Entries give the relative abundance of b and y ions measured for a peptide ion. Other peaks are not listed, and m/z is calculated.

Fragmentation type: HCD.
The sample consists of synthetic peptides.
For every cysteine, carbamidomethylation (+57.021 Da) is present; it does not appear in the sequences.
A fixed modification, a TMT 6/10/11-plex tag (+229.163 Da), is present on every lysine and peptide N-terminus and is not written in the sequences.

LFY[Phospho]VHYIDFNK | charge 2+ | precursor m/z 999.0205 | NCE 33
343.254	63% "b(1)+"
376.276	33% "y(1)+"
485.243	4% "b(5)++"
490.323	58% "b(2)+"
566.775	2% "b(6)++"
583.314	3% "y(7)++"
637.387	100% "y(3)+"
680.831	3% "b(8)++"
733.352	49% "b(3)+"
752.414	51% "y(4)+"
754.363	4% "y(9)++"
811.386	6% "b(10)++"
827.897	16% "y(10)++"
832.421	51% "b(4)+"
865.498	45% "y(5)+"
969.480	43% "b(5)+"
1028.561	43% "y(6)+"
1132.543	16% "b(6)+"
1165.620	37% "y(7)+"
1245.627	14% "b(7)+"
1264.689	12% "y(8)+"
1360.654	24% "b(8)+"
1507.722	5% "y(9)+"
1621.765	3% "b(10)+"
1654.787	3% "y(10)+"

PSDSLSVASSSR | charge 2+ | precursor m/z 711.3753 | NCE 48
175.119	100% "y(1)+"
262.151	10% "y(2)+"
349.183	10% "y(3)+"
414.255	15% "b(2)+"
436.215	19% "y(4)+"
507.252	14% "y(5)+"
529.282	81% "b(3)+"
616.314	57% "b(4)+"
693.353	11% "y(7)+"
729.398	40% "b(5)+"
816.430	61% "b(6)+"
893.469	64% "y(9)+"
915.498	9% "b(7)+"
986.536	12% "b(8)+"

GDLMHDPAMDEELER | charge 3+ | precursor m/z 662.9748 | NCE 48
175.119	20% "y(1)+"
287.192	3% "b(1)+"
304.162	2% "y(2)+"
392.205	2% "b(5)++"
402.219	100% "b(2)+"
417.246	6% "y(3)+"
449.718	7% "b(6)++"
515.303	54% "b(3)+"
546.288	4% "y(4)+"
646.343	30% "b(4)+"
675.331	10% "y(5)+"
790.358	3% "y(6)+"
898.429	1% "b(6)+"
921.398	3% "y(7)+"
992.435	3% "y(8)+"
1089.488	5% "y(9)+"

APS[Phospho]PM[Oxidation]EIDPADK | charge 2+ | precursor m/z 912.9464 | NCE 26
301.207	51% "b(1)+"
376.276	48% "y(1)+"
398.260	2% "b(2)+"
491.303	5% "y(2)+"
565.258	5% "b(3)+"
630.821	2% "y(9)++"
659.393	100% "y(4)+"
762.846	5% "y(11)++"
774.419	15% "y(5)+"
887.504	6% "y(6)+"
938.389	2% "b(6)+"
1016.546	3% "y(7)+"
1051.473	2% "b(7)+"
1166.500	9% "b(8)+"
1260.634	11% "y(9)+"
1449.617	3% "b(11)+"
1524.685	3% "y(11)+"

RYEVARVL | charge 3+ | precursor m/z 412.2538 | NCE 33
132.102	25% "y(1)+"
193.639	29% "b(1)++"
194.139	4% "y(3)++"
231.170	8% "y(2)+"
339.692	43% "b(3)++"
387.271	14% "y(3)+"
389.226	19% "b(4)++"
424.745	32% "b(5)++"
425.245	15% "y(7)++"
458.309	100% "y(4)+"
557.377	82% "y(5)+"
686.420	15% "y(6)+"
848.483	6% "b(5)+"
849.483	18% "y(7)+"

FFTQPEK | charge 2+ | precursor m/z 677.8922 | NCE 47
376.276	59% "y(1)+"
377.239	100% "b(1)+"
505.318	14% "y(2)+"
524.307	45% "b(2)+"
602.371	56% "y(3)+"
625.355	24% "b(3)+"
730.430	2% "y(4)+"
753.413	7% "b(4)+"
978.546	1% "y(6)+"